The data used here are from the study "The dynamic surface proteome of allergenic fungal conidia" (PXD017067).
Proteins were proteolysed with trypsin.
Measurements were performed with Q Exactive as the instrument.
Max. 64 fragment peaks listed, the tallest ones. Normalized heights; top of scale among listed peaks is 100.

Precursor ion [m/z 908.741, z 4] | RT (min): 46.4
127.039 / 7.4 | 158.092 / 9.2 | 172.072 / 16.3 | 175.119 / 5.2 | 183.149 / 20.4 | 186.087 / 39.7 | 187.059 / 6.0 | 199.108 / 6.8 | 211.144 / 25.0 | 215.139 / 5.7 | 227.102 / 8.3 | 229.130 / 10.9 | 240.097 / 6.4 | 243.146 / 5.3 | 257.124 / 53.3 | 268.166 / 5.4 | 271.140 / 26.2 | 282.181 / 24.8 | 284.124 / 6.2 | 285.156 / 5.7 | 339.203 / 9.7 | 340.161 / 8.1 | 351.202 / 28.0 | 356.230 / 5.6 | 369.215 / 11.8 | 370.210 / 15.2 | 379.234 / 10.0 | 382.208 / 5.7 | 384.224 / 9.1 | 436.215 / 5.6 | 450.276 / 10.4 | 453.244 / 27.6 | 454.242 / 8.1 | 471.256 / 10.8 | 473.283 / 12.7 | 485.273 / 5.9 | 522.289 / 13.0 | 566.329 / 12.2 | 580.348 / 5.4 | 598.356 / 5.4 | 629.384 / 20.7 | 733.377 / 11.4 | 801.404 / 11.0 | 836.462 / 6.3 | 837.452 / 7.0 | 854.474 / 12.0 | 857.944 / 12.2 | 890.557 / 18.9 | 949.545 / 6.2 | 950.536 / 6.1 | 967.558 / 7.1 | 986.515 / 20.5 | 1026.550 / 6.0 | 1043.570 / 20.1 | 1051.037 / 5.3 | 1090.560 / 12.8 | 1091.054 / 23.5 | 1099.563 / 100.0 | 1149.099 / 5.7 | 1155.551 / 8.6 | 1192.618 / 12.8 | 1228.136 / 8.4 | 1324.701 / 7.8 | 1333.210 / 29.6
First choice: NAALTIGNVLPLASVPEGTVLTNVEDKNGDRGALGR
Reliability: 0.99
Alternative assignments: none found
Modifications: none | Chemical formula: C155H263N47O53 | Monoisotopic mass: 3630.9329 Da | Backbone bonds with an ion: 18 of 35 | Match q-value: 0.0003 | Neutral mass: 3630.935 Da
Marked peaks:
a2 158.092
int GN 172.072
y1 175.119
int LP-28 183.149
b2 186.087
int PE-28 199.108
int LP 211.144
int LT 215.139
int PE 227.102
a3 229.130
b3-17 240.097
int KN 243.146
b3 257.124
int GNV 271.140
int PLA 282.181
int PEG 284.124
int IGN 285.156
int PLAS 369.215
b4 370.210
int IGNV 384.224
b5-18 453.244
b5 471.256
y5 473.283
y10^2 522.289
b6-18 566.329
y6 629.384
y21^3 733.377
y15^2 801.404
b9-18 836.462
b9-17 837.452
b9 854.474
y16^2 857.944
b10-18 949.545
b10-17 950.536
b10 967.558
y19^2 986.515
y10-17 1026.550
y10 1043.570
y20^2 1051.037
y21-18^2 1090.560
y21-17^2 1091.054
y21^2 1099.563
y22^2 1149.099
y23^2 1192.618
y24^2 1228.136
y26^2 1333.210